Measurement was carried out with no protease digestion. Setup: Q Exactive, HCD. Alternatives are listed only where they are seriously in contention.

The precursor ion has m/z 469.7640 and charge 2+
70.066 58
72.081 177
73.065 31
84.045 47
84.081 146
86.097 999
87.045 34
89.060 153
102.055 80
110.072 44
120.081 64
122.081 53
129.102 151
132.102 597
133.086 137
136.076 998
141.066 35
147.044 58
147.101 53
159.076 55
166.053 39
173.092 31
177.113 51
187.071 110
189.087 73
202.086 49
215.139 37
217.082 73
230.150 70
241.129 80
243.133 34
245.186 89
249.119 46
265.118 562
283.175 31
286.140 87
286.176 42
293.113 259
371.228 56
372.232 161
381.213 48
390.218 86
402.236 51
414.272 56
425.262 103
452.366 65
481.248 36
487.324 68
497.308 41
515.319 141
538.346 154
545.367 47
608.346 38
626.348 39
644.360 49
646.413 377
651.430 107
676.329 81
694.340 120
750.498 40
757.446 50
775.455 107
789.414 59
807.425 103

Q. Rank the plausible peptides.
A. YETKTALL, probability 99%

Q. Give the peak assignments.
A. 84.045 imm(E-H2O); 84.081 imm(K-NH3); 86.097 imm(L/I); 102.055 imm(E); 132.102 y1; 136.076 imm(Y); 173.092 int. TA; 230.150 int. TK; 245.186 y2; 265.118 a2; 286.176 int. TAL; 293.113 b2; 402.236 int. TKTA; 414.272 int. KTAL; 545.367 y5; 646.413 y6; 676.329 b6-H2O; 694.340 b6; 757.446 y7-H2O; 775.455 y7; 789.414 b7-H2O; 807.425 b7

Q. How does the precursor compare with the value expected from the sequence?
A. Expected m/z 469.7633; deviation +1.5 ppm.

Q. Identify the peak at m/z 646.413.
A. The ion y6 accounts for m/z 646.413: the last 6 residues (TKTALL), charge 1+.